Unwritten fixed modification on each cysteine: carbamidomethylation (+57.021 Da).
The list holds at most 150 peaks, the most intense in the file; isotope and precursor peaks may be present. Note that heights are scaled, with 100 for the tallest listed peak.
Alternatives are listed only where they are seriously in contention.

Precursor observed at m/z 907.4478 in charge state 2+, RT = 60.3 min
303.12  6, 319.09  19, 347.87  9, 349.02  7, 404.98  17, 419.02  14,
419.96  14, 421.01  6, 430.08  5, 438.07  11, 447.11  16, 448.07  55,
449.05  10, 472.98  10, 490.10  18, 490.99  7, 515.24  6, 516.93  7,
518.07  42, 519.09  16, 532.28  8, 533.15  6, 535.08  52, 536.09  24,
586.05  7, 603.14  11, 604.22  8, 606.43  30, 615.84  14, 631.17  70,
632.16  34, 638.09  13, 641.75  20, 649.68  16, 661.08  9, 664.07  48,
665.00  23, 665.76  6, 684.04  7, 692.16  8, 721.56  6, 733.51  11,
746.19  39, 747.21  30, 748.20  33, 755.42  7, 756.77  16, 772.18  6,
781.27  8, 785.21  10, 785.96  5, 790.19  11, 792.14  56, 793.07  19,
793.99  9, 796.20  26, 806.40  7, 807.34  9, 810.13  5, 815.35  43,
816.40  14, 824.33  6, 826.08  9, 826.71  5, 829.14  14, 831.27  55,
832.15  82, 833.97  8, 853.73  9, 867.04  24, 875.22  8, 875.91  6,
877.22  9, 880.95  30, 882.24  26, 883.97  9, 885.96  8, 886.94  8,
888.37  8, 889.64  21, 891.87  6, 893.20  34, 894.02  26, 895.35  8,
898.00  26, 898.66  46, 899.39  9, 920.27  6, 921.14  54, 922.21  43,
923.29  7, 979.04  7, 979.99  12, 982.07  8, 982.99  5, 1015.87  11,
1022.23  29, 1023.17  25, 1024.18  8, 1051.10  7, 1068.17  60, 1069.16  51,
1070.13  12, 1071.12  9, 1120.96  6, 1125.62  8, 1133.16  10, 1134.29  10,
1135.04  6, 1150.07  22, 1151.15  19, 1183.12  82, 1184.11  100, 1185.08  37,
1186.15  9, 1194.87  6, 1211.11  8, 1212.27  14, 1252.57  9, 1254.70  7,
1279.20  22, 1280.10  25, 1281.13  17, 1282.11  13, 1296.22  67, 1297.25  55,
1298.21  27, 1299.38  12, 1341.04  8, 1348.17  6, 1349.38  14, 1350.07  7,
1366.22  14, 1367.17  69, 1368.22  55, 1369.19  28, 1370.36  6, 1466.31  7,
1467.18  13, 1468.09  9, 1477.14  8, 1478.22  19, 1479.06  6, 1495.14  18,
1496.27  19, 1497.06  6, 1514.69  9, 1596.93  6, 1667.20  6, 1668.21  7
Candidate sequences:
#1 LAYVALDFEQESETAK [very high, 99%]
Modifications: none
Precursor mass error: +1.6 ppm
Intensity explained: 39%
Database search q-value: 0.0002
Observed mass: 1812.881 Da
Order not fixed by the main ion series: L1-A2, T14-K16
Identified fragments:
- 319.09: y3
- 347.87: b3
- 419.02: a4
- 447.11: b4
- 448.07: y4
- 449.05: y4 isotope
- 490.10: a5
- 518.07: b5
- 519.09: b5 isotope
- 535.08: y5
- 536.09: y5 isotope
- 603.14: a6
- 631.17: b6
- 632.16: b6 isotope
- 664.07: y6
- 665.00: y6 isotope
- 746.19: b7
- 792.14: y7
- 793.07: y7 isotope
- 815.35: y14^2+
- 875.22: b8-H2O
- 893.20: b8
- 898.66: p-H2O^2+
- 921.14: y8
- 1022.23: b9
- 1068.17: y9
- 1069.16: y9 isotope
- 1183.12: y10
- 1296.22: y11
- 1297.25: y11 isotope
- 1349.38: b12-NH3 or y12-H2O

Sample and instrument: Enzyme: trypsin. The fragments were produced by CID. Fragment masses are of low resolution, good to about 0.5 m/z.